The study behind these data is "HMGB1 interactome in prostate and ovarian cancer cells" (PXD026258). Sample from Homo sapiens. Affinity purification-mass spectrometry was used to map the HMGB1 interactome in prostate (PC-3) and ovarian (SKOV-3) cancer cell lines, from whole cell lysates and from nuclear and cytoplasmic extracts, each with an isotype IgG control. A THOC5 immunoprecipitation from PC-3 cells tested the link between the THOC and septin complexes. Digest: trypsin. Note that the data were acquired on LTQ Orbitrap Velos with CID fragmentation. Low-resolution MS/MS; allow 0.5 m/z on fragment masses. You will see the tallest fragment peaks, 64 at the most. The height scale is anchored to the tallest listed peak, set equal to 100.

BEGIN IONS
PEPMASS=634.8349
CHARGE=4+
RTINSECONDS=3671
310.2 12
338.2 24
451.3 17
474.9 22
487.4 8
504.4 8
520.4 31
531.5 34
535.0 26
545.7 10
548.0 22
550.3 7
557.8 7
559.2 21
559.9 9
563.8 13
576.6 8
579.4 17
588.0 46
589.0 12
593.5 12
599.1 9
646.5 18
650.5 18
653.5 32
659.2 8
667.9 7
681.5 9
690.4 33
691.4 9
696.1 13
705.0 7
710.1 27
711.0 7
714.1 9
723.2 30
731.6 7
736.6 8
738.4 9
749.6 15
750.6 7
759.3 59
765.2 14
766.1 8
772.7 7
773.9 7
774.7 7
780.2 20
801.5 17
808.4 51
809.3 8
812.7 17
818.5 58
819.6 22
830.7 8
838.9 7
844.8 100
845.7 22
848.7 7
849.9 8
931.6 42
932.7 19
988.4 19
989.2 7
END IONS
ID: IFYHPETTQ[Deamidated]LMILSASEATVKR
How sure: favoured, 75%
Annotation: 474.9: y9++ | 531.5: y10++ | 588.0: y11++ | 653.5: y12++ | 710.1: y13++ | 774.7: y14++ | 988.4: y18++ | 808.4: y21+++ | 559.9: b9++ | 738.4: b12++